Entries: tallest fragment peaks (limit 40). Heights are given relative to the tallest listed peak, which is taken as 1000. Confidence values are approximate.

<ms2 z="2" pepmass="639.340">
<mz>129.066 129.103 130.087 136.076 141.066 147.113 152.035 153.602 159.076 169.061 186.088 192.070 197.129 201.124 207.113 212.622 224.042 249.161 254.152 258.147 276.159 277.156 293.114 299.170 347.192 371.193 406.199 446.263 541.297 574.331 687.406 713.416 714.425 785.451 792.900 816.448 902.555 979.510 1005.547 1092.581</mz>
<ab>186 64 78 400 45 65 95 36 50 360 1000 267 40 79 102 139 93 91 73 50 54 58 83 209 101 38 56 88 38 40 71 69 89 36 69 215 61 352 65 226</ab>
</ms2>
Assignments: 147.11 [y1]; 276.16 [y2]; 347.19 [y3]; 446.26 [y4]; 687.41 [y6]; 816.45 [y7]; 979.51 [y8]; 186.09 [b2]; 299.17 [b3]; 129.10 [y1-H2O]; 130.09 [y1-NH3]; 258.15 [y2-H2O]; 169.06 [b2-NH3]; 249.16 [internal-LY-CO]; 277.16 [internal-LY]; 293.11 [internal-YE]; 371.19 [internal-ELQ]; 406.20 [internal-LYE]; 136.08 [imm(Y)]
ID: GQLYELQVAEK [99%]
Explained intensity: 64%
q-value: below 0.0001
Protein match: Chromosome partition protein Smc (smc, P51834)
Residues: 733-743
Observed mass: 1276.665 Da

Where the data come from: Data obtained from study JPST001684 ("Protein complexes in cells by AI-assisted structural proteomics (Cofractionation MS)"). Source organism: Bacillus subtilis subsp. subtilis str. 168. Recorded for this sample: strain: 168. The peptides come from proteins digested with trypsin. Tandem mass spectra were obtained on Q Exactive.